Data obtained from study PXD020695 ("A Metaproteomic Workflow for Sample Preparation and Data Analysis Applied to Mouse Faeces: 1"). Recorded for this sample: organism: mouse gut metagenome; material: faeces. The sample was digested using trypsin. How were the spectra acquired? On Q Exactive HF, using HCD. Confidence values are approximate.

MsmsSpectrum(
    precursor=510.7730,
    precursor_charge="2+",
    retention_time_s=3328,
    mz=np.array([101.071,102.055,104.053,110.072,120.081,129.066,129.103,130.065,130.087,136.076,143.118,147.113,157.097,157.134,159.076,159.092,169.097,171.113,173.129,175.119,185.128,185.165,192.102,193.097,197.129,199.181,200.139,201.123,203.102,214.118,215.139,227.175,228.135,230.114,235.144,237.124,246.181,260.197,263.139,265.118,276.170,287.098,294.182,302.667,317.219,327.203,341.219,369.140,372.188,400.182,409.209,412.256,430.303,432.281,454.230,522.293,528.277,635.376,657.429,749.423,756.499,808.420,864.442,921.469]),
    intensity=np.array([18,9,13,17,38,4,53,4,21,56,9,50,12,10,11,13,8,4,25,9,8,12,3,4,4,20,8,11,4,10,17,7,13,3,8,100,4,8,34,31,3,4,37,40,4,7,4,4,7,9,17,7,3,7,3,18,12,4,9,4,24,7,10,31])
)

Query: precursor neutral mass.
Neutral mass: 1019.531 Da; formula: (m/z − 1.00728) × 2.

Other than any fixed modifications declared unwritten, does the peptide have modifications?
No, none to report.

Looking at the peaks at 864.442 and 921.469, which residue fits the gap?
For a gap of 57.027, the match is glycine (G), with residue mass 57.021.

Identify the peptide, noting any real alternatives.
VGDNIIDFK
Confidence: near certain

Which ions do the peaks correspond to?
129.103 a2, 147.113 y1, 120.081 Imm-F, 294.182 y2, 921.469 y8, 130.087 y1-NH3, 522.293 y4, 409.209 y3, 157.097 b2, 864.442 y7, 400.182 int(GDNI), 749.423 y6, 341.219 int(NII), 635.376 y5, 287.098 int(GDN), 369.140 b4-NH3, 276.170 y2-H2O

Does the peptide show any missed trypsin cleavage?
Missed sites: 0.